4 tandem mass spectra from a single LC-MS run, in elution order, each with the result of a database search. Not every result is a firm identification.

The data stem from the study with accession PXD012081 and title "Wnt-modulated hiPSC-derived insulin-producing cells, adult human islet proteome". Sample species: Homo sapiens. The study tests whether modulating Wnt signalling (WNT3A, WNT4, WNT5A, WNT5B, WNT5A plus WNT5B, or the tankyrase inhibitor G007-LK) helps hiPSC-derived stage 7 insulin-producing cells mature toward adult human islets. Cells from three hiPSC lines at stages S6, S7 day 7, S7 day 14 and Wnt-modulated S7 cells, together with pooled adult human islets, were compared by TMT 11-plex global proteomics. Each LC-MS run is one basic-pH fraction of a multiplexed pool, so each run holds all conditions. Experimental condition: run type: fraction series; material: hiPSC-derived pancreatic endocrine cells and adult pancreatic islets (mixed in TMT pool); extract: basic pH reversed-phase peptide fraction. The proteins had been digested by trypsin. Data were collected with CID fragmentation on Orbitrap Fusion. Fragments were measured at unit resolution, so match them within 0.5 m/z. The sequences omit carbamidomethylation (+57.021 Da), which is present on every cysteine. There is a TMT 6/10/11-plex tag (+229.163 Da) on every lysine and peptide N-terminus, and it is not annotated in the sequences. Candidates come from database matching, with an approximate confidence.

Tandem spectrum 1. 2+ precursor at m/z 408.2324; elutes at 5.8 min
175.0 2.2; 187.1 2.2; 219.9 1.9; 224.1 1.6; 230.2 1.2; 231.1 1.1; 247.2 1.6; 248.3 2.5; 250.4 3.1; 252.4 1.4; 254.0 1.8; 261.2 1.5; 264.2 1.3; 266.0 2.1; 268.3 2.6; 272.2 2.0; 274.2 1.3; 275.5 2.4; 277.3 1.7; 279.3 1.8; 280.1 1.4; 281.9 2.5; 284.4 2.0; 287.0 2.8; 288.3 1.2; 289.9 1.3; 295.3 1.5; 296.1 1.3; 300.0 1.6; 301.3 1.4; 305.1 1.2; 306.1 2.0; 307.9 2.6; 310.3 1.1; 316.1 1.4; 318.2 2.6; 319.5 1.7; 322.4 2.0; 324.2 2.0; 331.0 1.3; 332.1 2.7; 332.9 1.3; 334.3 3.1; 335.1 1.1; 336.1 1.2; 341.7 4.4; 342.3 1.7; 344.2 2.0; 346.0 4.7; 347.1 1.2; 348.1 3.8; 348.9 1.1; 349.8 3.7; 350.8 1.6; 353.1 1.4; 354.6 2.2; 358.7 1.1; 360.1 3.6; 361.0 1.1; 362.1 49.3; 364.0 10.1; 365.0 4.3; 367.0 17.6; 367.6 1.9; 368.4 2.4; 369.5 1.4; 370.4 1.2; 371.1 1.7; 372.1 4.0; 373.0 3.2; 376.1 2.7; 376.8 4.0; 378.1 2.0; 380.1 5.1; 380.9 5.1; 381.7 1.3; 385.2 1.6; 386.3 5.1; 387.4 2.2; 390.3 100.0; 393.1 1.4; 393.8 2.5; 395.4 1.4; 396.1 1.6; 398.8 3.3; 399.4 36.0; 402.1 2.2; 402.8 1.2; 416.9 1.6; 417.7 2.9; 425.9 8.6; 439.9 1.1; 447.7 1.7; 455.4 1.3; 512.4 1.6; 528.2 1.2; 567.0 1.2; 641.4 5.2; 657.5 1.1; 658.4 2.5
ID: no reliable match

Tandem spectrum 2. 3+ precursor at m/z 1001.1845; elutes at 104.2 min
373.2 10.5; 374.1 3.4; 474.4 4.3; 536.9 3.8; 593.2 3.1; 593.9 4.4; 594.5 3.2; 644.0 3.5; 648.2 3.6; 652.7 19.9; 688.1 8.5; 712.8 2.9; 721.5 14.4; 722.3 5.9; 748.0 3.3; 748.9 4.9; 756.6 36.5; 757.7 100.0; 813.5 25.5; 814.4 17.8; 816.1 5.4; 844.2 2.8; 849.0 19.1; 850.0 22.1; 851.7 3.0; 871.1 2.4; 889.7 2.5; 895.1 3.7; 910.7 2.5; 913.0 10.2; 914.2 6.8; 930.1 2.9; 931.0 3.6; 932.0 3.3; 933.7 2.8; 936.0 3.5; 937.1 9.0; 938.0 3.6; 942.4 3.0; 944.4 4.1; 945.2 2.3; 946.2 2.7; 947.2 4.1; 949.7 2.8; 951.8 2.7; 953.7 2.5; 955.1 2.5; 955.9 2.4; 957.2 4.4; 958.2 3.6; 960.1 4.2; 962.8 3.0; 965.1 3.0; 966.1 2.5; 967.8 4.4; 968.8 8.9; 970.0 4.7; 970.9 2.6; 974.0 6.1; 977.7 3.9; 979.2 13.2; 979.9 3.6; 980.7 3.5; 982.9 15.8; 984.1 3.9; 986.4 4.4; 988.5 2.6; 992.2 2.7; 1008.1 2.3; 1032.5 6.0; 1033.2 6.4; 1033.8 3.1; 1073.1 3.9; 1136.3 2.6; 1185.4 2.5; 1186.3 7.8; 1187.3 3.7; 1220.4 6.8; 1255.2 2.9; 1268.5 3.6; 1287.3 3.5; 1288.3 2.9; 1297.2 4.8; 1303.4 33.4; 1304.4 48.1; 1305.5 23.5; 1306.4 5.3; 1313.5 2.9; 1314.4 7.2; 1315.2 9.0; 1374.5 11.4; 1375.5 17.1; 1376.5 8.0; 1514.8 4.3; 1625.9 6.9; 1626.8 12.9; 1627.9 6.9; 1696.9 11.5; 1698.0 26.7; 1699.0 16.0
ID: unassigned

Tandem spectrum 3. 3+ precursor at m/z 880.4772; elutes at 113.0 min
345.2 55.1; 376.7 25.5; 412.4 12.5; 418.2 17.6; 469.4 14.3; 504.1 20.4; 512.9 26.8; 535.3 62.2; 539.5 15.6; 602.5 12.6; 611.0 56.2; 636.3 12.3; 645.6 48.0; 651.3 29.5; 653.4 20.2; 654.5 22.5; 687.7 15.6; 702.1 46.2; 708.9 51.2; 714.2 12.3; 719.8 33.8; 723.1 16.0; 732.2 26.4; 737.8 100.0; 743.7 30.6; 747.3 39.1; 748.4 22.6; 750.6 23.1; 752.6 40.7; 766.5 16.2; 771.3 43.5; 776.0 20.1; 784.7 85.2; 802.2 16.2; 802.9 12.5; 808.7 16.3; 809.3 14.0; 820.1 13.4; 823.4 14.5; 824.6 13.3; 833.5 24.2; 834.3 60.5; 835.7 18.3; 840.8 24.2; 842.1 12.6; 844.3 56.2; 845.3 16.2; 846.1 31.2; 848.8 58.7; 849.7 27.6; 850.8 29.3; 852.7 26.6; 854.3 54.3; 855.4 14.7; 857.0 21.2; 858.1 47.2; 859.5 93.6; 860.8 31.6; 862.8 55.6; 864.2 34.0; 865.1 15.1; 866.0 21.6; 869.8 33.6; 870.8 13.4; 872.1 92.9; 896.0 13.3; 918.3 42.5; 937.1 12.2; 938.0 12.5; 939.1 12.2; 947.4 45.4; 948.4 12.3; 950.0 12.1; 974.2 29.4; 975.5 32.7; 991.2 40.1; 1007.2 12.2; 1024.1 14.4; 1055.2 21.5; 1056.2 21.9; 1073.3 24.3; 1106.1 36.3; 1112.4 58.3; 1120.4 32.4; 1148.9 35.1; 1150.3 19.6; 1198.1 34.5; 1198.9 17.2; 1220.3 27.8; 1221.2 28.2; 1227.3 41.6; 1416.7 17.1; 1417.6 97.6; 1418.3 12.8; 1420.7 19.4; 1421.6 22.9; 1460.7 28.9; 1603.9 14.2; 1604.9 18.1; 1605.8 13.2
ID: not identified

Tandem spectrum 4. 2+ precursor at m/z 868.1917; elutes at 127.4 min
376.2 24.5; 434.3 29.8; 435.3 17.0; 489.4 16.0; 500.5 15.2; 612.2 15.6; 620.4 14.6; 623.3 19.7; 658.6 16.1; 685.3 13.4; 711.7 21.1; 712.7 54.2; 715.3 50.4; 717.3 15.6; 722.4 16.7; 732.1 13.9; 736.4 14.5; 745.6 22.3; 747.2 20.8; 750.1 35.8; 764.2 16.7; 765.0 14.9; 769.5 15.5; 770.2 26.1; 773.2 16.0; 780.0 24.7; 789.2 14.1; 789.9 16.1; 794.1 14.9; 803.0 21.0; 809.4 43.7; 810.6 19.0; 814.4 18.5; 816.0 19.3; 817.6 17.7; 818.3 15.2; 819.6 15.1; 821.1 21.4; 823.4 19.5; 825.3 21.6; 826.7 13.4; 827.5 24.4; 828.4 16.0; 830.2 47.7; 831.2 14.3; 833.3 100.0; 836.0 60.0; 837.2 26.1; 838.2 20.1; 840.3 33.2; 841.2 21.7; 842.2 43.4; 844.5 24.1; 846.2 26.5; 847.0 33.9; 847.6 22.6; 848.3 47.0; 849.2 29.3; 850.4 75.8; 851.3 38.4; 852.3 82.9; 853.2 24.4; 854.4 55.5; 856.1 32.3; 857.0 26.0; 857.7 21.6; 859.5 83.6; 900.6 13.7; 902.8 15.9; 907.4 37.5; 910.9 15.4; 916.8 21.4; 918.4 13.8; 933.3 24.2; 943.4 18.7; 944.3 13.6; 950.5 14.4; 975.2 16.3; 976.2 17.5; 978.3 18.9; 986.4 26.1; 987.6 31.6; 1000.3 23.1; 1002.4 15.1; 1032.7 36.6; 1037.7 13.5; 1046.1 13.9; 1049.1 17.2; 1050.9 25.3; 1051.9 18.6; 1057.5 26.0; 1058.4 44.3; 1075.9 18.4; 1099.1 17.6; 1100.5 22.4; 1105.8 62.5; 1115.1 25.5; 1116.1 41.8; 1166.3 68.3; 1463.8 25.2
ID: unknown